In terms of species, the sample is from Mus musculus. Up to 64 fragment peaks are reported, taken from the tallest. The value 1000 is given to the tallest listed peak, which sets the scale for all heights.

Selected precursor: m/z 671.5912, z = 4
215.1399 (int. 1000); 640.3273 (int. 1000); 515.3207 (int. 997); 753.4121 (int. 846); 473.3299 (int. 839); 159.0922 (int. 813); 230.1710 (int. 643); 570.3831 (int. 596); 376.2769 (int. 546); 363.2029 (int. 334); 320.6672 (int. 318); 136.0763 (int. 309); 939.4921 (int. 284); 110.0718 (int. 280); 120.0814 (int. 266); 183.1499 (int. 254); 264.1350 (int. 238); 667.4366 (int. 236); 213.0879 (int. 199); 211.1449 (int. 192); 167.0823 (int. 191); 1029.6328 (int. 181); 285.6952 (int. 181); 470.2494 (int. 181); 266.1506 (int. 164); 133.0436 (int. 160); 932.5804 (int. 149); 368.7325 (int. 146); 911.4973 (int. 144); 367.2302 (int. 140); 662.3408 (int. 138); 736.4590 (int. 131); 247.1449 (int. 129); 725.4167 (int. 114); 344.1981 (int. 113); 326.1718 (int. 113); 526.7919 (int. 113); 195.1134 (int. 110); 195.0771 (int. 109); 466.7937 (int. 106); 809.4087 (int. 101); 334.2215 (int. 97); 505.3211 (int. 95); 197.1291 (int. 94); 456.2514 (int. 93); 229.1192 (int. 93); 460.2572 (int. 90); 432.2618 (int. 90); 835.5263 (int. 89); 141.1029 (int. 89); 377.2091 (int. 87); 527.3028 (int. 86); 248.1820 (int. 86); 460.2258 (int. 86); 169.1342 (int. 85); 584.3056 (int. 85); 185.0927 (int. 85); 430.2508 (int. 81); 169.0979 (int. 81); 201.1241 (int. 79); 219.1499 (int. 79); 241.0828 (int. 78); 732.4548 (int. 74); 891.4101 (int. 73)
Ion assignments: 376.2769 y1+ +K(tmt), 473.3299 y2+ +P, 570.3831 y3+ +P, 285.6952 y3++, 667.4366 y4+ +P, 334.2215 y4++, 367.2302 b1+ +(tmt)-H, 640.3273 b4+ +GTD, 320.6672 b4++, 753.4121 b5+ +L, 377.2091 b5++, 939.4921 b6+ +W, 470.2494 b6++, 526.7919 b7++ +L, 584.3056 b8++ +D, 736.4590 y5-H3PO4+, 368.7325 y5-H3PO4++, 835.5263 y6-H3PO4+, 932.5804 y7-H3PO4+, 466.7937 y7-H3PO4++, 1029.6328 y8-H3PO4+, 515.3207 y8-H3PO4++, 725.4167 a5+, 911.4973 a6+, 141.1029 int AP-CO, 169.0979 int AP, 169.1342 int PV-CO, 195.1134 int PP, 197.1291 int PV, 201.1241 int DL-CO, 229.1192 int DL, 266.1506 int APP, 110.0718 imm. H, 133.0436 imm. C(cam), 159.0922 imm. W, 230.1710 intact tag, 527.3028 b7++ iso1
Top hit: (tmt)-HGTDLWLDSC(cam)AAPPVS(ph)PPPK(tmt) [confident, 99%]
Modified residues: a TMT 6/10/11-plex tag on the N-terminus, carbamidomethylation on C10, phosphorylation on S16 and a TMT 6/10/11-plex tag on K20
Molecular formula: C112[13C]8H186N27[15N]2O36PS
Calculated mass: 2682.3283 Da
Precursor mass error: +2.8 ppm
Matched intensity: 69%
Cleavages seen: 10 of 19
Taxon: Mus musculus
Neutral mass: 2682.336 Da
Residues the ladder does not order: G2-D4, S9-S16